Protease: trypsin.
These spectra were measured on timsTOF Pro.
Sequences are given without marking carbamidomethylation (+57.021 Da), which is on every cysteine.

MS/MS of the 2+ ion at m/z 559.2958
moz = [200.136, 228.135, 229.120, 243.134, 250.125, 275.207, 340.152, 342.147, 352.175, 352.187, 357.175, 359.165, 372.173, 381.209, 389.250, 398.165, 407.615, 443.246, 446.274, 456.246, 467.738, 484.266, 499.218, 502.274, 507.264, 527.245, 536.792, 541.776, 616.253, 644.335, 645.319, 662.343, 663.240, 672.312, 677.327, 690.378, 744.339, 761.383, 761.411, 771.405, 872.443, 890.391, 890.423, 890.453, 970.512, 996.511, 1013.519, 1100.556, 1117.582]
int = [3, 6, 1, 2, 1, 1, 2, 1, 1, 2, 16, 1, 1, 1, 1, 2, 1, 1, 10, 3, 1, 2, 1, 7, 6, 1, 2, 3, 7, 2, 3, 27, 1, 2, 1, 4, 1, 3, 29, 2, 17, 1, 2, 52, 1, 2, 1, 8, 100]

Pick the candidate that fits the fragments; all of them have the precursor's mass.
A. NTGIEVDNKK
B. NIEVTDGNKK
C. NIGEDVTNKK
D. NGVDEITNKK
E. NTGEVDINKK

Option B, NIEVTDGNKK. The counts of b and y ions that match are 3 for A, 12 for B, 5 for C, 3 for D and 4 for E.

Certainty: 99%
Peak labels:
1117.582	precursor
890.453	y_8
761.411	y_7
662.343	y_6
872.443	y_8-H2O
357.175	b_3
446.274	y_4
502.274	y_9 2+
228.135	b_2
456.246	b_4
645.319	y_6-NH3
200.136	a_2
340.152	b_3-NH3
644.335	y_6-H2O
243.134	internal-IE
672.312	b_6
381.209	y_7 2+
275.207	y_2
443.246	internal-IEVT
389.250	y_3